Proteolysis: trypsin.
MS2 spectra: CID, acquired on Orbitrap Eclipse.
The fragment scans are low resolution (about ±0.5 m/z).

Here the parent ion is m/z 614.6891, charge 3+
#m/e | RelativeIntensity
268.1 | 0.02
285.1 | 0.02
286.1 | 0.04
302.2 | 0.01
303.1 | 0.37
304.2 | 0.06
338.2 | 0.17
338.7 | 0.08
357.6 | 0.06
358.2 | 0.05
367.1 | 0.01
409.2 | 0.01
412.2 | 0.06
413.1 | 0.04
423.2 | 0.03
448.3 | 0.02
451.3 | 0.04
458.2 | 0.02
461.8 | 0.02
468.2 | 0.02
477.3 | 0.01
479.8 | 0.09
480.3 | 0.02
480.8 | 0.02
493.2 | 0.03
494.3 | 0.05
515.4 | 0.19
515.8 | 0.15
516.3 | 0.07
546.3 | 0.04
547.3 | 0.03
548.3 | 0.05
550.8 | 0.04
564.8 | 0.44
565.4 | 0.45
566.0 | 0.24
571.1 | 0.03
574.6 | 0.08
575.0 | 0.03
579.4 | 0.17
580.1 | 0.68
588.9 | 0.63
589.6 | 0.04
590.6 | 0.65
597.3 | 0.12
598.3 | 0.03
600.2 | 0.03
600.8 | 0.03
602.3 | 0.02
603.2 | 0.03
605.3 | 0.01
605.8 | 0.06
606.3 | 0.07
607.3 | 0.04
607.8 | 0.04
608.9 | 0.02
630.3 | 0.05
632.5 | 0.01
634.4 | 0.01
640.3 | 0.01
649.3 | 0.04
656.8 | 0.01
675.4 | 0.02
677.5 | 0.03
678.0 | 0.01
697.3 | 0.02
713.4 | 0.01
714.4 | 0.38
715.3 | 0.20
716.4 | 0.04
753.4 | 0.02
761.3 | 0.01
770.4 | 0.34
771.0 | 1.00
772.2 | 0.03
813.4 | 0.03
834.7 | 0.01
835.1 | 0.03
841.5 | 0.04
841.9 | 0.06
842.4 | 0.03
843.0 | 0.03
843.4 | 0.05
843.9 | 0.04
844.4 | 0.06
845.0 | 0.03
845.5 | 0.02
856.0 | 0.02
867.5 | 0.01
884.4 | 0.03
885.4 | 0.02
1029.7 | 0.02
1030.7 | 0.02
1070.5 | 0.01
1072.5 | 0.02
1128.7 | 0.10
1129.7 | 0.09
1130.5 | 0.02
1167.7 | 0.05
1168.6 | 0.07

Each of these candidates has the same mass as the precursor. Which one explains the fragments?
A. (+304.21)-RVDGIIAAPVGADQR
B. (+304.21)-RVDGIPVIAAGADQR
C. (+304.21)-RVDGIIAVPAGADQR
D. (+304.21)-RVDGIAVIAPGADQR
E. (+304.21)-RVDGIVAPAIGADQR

C; (+304.21)-RVDGIIAVPAGADQR.

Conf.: 0.99
Interpreted peaks:
* 303.1 = y2
* 338.2 = b3(2+)
* 479.8 = b6(2+)
* 515.4 = b7(2+)
* 546.3 = y5
* 564.8 = b8(2+)
* 677.5 = b11(2+)
* 714.4 = y7
* 715.3 = y7 M+1
* 770.4 = b13(2+)
* 813.4 = y8
* 884.4 = y9
* 885.4 = y9 M+1
* 1128.7 = b8
* 1167.7 = y12